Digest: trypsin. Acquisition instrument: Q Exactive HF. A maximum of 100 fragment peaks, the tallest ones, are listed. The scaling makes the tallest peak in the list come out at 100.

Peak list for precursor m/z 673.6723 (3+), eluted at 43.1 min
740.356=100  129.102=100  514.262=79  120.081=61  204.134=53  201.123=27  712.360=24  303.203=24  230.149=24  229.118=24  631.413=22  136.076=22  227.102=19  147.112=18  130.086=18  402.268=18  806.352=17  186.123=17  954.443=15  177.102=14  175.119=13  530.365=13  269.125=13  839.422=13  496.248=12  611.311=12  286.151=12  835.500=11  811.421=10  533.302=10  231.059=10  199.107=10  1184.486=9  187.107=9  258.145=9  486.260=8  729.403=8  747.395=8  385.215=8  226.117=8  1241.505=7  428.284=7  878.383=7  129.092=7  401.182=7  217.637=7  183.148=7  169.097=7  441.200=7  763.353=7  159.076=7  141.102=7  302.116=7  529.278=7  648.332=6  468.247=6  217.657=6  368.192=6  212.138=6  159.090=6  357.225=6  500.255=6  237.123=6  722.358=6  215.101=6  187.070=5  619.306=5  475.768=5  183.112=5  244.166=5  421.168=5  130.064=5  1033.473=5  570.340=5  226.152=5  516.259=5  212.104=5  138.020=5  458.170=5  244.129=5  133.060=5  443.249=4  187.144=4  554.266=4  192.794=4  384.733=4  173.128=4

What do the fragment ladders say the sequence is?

Precursor neutral mass is 2017.995 Da (m/z 673.6723, charge state 3+).

For the y series, read from the C-terminus and start from water plus a proton (19.018):
y1 147.112: +128.094 = K
y2 204.134: +57.022 = G
y3 303.203: +99.069 = V
y4 402.268: +99.065 = V
y5 530.365: +128.097 = K
y6 631.413: +101.048 = T
y8 835.500: +204.087 = a mass that would fit F + G
MH+ - last y ion: 1183.50 = a gap of unknown composition

b ladder from the N-terminus, baseline proton = 1.007:
b2 286.151: +285.144 = a mass that would fit E + R, or V + W
b3 385.215: +99.064 = V
b4 514.262: +129.047 = E
b5 611.311: +97.049 = P
b6 740.356: +129.045 = E
b7 839.422: +99.066 = V
b8 954.443: +115.021 = D
b10 1184.486: +230.043 = perhaps D + D
b11 1241.505: +57.019 = G

b 1241.505 plus y 631.413 differs from the neutral mass plus two protons by 147.09 = F

Combined: <285.144>VEPEVD<230.043>GFTKVVGK. These steps give only the mass of each gap.

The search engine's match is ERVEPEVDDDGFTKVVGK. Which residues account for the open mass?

- ER: calculated 285.144, observed 285.144
- DD: calculated 230.054, observed 230.043
The whole peptide comes to 2017.996 Da, against 2017.995 measured.

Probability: 0.99
Peak labels: 120.08 (Imm-F) | 129.10 (y1-H2O) | 130.09 (y1-NH3) | 147.11 (y1) | 186.12 (y2-H2O) | 187.11 (y2-NH3) | 199.11 (EP-CO internal) | 201.12 (VE-CO internal) | 204.13 (y2) | 212.14 (TK-H2O internal) | 215.10 (VD internal) | 227.10 (EP internal) | 229.12 (VE internal) | 230.15 (TK internal) | 231.06 (DD internal) | 269.13 (b2-NH3) | 286.15 (b2) | 303.20 (y3) | 357.23 (a3) | 368.19 (b3-NH3) | 385.22 (b3) | 402.27 (y4) | 421.17 (DGFT internal) | 428.28 (TKVV internal) | 441.20 (PEVD internal) | 475.77 (y9²⁺) | 496.25 (b4-H2O) | 514.26 (b4) | 530.37 (y5) | 611.31 (b5) | 631.41 (y6) | 712.36 (a6) | 740.36 (b6) | 835.50 (y8) | 839.42 (b7) | 954.44 (b8) | 1184.49 (b10) | 1241.51 (b11)